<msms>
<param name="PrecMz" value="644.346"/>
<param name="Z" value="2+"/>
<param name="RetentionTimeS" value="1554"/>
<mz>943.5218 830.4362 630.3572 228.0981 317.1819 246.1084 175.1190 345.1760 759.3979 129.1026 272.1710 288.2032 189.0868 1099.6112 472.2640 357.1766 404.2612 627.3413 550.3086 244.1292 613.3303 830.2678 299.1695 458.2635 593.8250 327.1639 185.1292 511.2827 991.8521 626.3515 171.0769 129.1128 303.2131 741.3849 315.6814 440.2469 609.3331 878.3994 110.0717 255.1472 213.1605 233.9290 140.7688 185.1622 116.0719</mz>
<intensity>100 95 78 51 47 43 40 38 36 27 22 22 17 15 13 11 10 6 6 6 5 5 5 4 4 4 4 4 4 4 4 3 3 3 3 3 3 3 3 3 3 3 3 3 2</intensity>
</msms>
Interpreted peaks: y1 at 175.1190; y2 at 303.2131; y3 at 404.2612; y5 at 630.3572; y6 at 759.3979; y7 at 830.4362; y8 at 943.5218; y8^2+ at 472.2640; y10 at 1099.6112; y10^2+ at 550.3086; y11^2+ at 593.8250; b2 at 189.0868; b3 at 246.1084; b4 at 345.1760; b5 at 458.2635; y5-NH3 at 613.3303; y6-H2O at 741.3849; b2-H2O at 171.0769; b3-H2O at 228.0981; b4-H2O at 327.1639; b5-H2O at 440.2469; b6-H2O at 511.2827; a4 at 317.1819; internal-IA at 185.1292; internal-VI at 213.1605; internal-SGV at 244.1292; imm(R) at 129.1128
Match: TSGVIAEPETKR
Assignment confidence: almost certain
Bond coverage: 10 of 11
Protein: Protein phosphatase Mn(2+)-dependent 1K (PPM1K, Q8N3J5)
Protein positions: 271-282
Taxon: Homo sapiens
Observed mass: 1286.677 Da
Order not fixed by the main ion series: P8-E9

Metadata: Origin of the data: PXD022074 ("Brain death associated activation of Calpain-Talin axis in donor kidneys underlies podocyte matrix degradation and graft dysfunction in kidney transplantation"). Material from Homo sapiens was analysed. Recorded for this sample: run type: fraction series; material: kidney cortex biopsy, pooled; fraction: gel slice 16. Peptides were generated by digestion with trypsin. The instrument used was Q Exactive HF.